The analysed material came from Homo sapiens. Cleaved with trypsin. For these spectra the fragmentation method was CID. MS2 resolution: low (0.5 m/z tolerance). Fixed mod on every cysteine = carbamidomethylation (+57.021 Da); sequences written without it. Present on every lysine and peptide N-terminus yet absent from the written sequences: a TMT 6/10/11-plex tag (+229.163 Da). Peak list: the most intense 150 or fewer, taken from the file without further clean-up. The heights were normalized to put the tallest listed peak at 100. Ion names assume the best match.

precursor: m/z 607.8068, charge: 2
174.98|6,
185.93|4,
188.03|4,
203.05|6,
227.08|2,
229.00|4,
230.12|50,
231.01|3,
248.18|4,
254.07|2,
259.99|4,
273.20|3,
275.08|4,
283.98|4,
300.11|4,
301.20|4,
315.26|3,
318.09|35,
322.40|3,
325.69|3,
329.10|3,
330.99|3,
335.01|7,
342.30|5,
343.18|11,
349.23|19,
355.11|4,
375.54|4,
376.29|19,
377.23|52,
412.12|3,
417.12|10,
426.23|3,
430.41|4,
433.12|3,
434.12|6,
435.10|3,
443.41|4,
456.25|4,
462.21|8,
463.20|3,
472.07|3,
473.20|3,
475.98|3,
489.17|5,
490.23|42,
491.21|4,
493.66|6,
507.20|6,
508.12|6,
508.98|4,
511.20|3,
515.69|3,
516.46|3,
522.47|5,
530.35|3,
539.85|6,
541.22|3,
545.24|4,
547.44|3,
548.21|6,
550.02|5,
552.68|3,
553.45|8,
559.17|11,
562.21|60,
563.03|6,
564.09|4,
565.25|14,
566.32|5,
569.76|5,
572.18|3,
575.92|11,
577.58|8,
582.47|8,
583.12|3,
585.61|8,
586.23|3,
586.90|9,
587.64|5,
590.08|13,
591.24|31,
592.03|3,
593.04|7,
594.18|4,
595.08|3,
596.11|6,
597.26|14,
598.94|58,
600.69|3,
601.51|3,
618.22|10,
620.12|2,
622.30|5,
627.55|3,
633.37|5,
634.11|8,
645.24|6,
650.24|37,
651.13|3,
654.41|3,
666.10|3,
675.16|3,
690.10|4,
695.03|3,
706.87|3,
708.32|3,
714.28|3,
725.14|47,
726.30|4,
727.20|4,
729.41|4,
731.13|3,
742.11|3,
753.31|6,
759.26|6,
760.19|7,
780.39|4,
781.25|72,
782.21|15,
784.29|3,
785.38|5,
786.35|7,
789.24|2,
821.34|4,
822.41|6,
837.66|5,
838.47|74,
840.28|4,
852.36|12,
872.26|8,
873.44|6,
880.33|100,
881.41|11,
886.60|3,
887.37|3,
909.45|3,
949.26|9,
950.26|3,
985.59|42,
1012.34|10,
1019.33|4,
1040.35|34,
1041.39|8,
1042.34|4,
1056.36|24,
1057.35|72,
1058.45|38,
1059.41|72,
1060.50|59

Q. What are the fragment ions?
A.
| m/z | ion |
|---|---|
| 174.98 | y1 +R |
| 335.01 | y2 +C |
| 434.12 | y3 +V |
| 565.25 | y4 +M |
| 725.14 | y5 +C |
| 838.47 | y6 +L |
| 377.23 | b1 +F |
| 490.23 | b2 +L |
| 650.24 | b3 +C |
| 781.25 | b4 +M |
| 880.33 | b5 +V |
| 1040.35 | b6 +C |
| 417.12 | y3-NH3 |
| 349.23 | a1 |
| 462.21 | a2 |
| 622.30 | a3 |
| 852.36 | a5 |
| 598.94 | prec-H2O^2 |
| 435.10 | y3 M+1 |
| 491.21 | b2 M+1 |
| 566.32 | y4 M+1 |
| 651.13 | b3 M+1 |
| 726.30 | y5 M+1 |
| 782.21 | b4 M+1 |
| 881.41 | b5 M+1 |
| 1041.39 | b6 M+1 |

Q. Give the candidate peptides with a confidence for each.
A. FLCMVCR
Confidence in the match: 99%

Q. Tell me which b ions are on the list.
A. b1, b2, b3, b4, b5 and b6.